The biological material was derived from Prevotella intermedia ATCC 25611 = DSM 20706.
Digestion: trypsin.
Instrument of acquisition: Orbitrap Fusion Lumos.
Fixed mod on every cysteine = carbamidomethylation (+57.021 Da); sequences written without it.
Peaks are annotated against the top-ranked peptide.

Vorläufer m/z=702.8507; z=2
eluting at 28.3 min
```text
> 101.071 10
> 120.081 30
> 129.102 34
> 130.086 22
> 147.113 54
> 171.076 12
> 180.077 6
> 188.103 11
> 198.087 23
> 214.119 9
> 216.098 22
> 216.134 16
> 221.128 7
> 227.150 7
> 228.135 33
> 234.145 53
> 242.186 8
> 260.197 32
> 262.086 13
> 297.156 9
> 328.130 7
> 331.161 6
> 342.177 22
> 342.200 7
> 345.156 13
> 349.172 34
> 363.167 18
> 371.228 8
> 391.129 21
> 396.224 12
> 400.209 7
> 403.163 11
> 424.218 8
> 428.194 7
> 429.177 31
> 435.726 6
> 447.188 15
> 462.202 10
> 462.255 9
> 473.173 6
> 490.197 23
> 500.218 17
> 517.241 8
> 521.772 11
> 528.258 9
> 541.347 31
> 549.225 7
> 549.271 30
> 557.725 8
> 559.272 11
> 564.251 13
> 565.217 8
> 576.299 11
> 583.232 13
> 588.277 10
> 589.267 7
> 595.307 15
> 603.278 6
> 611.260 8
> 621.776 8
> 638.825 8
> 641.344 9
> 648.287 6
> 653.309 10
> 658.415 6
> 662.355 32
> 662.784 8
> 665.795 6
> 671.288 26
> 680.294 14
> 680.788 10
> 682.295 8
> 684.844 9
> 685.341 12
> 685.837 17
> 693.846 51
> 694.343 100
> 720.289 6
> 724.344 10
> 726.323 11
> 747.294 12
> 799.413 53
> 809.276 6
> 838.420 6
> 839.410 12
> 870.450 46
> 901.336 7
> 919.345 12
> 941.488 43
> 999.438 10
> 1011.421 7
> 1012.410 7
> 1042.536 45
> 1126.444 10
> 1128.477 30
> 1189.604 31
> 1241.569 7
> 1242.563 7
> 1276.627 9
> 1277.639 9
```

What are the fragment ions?
101.071 (a1) | 120.081 (immonium F) | 129.102 (y1-H2O) | 130.086 (y1-NH3) | 147.113 (y1) | 188.103 (a2) | 198.087 (b2-H2O) | 216.098 (b2) | 242.186 (y2-H2O) | 260.197 (y2) | 345.156 (b3-H2O) | 363.167 (b3) | 371.228 (y3-H2O) | 400.209 (y6++) | 403.163 (internal LCE) | 435.726 (y7++) | 447.188 (b4-NH3) | 500.218 (b9-NH3++) | 517.241 (b5-H2O) | 521.772 (y9++) | 549.271 (y4) | 564.251 (b10-H2O++) | 588.277 (b6-H2O) | 589.267 (b6-NH3) | 595.307 (y10++) | 638.825 (y11++) | 662.355 (y5) | 693.846 (precursor-H2O++) | 694.343 (precursor-NH3++) | 726.323 (b7-NH3) | 799.413 (y6) | 838.420 (b8-H2O) | 839.410 (b8-NH3) | 870.450 (y7) | 941.488 (y8) | 999.438 (b9-NH3) | 1042.536 (y9) | 1128.477 (b10-NH3) | 1189.604 (y10) | 1241.569 (b11-NH3) | 1242.563 (b11-NH3 isotope) | 1276.627 (y11) | 1277.639 (y11 isotope)

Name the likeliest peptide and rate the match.
QSFTAAHLCELK
Certainty: 99%
Next best: n/a

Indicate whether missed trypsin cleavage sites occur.
Missed cleavages: none.